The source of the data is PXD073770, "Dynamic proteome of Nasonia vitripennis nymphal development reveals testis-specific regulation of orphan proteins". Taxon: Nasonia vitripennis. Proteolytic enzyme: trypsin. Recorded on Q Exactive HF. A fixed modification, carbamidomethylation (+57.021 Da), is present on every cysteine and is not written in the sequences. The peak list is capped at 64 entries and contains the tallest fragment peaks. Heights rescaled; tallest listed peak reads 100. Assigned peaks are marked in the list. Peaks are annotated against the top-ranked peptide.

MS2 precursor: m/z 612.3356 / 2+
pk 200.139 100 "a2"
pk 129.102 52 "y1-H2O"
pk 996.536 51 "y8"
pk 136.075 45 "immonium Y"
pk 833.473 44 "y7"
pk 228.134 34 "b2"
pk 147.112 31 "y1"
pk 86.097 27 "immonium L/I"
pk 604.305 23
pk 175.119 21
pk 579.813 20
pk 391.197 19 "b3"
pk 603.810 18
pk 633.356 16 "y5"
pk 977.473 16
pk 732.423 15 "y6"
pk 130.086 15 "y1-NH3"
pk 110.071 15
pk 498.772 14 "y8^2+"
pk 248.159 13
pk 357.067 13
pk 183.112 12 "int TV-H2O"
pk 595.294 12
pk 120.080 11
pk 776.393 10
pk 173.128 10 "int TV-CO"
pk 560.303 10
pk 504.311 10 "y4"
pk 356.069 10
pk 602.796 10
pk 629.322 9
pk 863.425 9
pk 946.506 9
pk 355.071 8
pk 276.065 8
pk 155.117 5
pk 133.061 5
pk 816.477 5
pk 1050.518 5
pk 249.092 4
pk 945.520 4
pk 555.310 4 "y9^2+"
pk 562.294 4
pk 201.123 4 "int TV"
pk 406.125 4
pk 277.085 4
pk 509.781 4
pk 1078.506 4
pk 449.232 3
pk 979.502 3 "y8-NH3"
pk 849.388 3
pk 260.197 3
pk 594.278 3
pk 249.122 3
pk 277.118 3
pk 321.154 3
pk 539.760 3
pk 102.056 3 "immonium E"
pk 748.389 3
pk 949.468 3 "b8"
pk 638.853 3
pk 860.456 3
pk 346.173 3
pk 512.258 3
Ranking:
1. NLYTVETQKK (high)
Mods: none
From protein: Uncharacterized protein (107980454, A0A7M7QVB9)
Position in protein: 596-605
Protein's organism: Nasonia vitripennis
Order not shown by the fragments: T7-Q8
Looks chimeric with: RTEEIFSNTK, charge 2, m/z 612.81; its peaks: 248.16 is y2, 449.23 is y4, 629.32 is b5, 776.39 is b6, 863.43 is b7, 977.47 is b8